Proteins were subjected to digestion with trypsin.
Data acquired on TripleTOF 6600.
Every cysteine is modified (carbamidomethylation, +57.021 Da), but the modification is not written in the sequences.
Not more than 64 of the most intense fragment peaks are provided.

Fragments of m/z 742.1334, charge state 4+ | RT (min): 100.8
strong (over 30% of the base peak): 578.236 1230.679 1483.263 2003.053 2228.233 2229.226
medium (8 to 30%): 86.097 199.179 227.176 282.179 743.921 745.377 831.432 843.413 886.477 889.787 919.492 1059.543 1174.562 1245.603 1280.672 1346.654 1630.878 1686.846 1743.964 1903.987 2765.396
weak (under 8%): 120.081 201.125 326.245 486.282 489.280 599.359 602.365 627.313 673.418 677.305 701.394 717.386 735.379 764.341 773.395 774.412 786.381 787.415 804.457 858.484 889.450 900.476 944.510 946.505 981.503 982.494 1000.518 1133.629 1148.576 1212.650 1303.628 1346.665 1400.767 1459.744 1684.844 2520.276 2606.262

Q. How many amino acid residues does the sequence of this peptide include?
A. 26 residues long.

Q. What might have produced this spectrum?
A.
- LSVFDSILKYNPELTADDLNDIDKAR (prob. 99%)

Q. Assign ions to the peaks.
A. prec++ at 1483.263, L/I immonium at 86.097, y11 at 1245.603, y10 at 1174.562, y15++ at 843.413, y24 at 2765.396, y7 at 831.432, y12 at 1346.654, b13-NH3++ at 745.377, y9 at 1059.543, b3-H2O at 282.179, b11 at 1280.672, b2 at 201.125, y13 at 1459.744, y6 at 717.386, F immonium at 120.081, y19+++ at 735.379, y14-NH3++ at 786.381, y23+++ at 889.450, y5 at 602.365, y4 at 489.280, y8 at 944.510

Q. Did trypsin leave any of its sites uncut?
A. 2 left uncut: after K9 and K24.

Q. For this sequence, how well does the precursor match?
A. Error in ppm: -1.2 (calculated m/z 742.1343).

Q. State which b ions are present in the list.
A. b2 and b11.

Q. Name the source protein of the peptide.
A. Lysine--tRNA ligase (lysS, Q3KHF3), residues 321 to 346.